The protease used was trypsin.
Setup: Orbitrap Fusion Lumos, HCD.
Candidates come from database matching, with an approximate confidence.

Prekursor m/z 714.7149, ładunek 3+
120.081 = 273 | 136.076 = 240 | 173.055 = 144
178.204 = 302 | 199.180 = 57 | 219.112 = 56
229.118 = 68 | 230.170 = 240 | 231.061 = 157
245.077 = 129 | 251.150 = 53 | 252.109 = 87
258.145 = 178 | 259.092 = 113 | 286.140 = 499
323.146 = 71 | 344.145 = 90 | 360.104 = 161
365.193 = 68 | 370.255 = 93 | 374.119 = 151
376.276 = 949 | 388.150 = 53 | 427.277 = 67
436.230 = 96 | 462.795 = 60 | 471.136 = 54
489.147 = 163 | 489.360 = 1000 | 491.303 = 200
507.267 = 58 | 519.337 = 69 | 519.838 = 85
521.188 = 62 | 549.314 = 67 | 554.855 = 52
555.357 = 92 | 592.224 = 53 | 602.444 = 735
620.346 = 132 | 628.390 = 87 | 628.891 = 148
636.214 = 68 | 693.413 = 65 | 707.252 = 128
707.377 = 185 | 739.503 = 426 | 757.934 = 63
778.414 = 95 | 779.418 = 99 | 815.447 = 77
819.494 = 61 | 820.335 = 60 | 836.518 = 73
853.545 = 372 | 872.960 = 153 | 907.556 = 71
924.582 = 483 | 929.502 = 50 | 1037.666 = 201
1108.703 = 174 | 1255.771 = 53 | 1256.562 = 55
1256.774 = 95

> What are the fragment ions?
120.08 = imm(F) | 173.06 = b2+ | 219.11 = FA internal | 229.12 = LD internal | 230.17 = whole tag | 231.06 = DD internal | 245.08 = DE internal | 251.15 = HL internal | 252.11 = NH internal | 258.15 = a3+ | 259.09 = EE internal | 286.14 = b3+ | 323.15 = ANH internal | 344.15 = LDD internal | 360.10 = DDE internal | 365.19 = NHL internal | 370.26 = y4++ | 374.12 = DEE internal | 376.28 = y1+ | 427.28 = y5++ | 436.23 = LANH internal | 462.80 = y6++ | 489.15 = DDEE internal | 489.36 = y2+ | 519.34 = y7++ | 519.84 = y7++ isotope | 521.19 = DEEF internal | 554.86 = y8++ | 602.44 = y3+ | 628.39 = y9++ | 739.50 = y4+ | 836.52 = y5-NH3+ | 853.55 = y5+ | 907.56 = y6-NH3+ | 924.58 = y6+ | 1037.67 = y7+ | 1108.70 = y8+ | 1255.77 = y9+

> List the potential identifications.
DGLLDDEEFALANHLIK[+229.1629]
Match confidence: confident